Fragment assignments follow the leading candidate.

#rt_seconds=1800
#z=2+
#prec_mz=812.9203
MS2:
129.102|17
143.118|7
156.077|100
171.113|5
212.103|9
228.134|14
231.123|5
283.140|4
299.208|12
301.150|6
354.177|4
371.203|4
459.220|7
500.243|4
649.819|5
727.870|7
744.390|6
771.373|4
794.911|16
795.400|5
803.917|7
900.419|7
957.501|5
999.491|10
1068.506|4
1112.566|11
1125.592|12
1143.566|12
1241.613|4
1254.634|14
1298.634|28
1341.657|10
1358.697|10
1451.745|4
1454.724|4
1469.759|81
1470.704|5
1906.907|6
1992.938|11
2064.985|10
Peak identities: 156.08 [y1], 371.20 [y3], 500.24 [y4], 771.37 [y6], 900.42 [y7], 999.49 [y8], 1112.57 [y9], 1241.61 [y10], 1298.63 [y11], 649.82 [y11 2+], 1454.72 [y13], 727.87 [y13 2+], 171.11 [b2], 228.13 [b3], 1125.59 [b11], 1254.63 [b12], 1341.66 [b13], 1469.76 [b14], 354.18 [y3-NH3], 1451.75 [b14-H2O], 143.12 [a2], 803.92 [parent-H2O 2+]
Peptide call: GLGVGELVERDESKH
Confidence in the match: confident, 99%
Precursor mass error: +2.7 ppm | Intensity explained: 70% | Taxon: Sordaria macrospora | Order not fixed by the main ion series: G1-L2, R10-D11

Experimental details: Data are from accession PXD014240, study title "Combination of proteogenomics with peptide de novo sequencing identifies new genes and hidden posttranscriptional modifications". Taxonomy: Sordaria macrospora. The digestion used trypsin.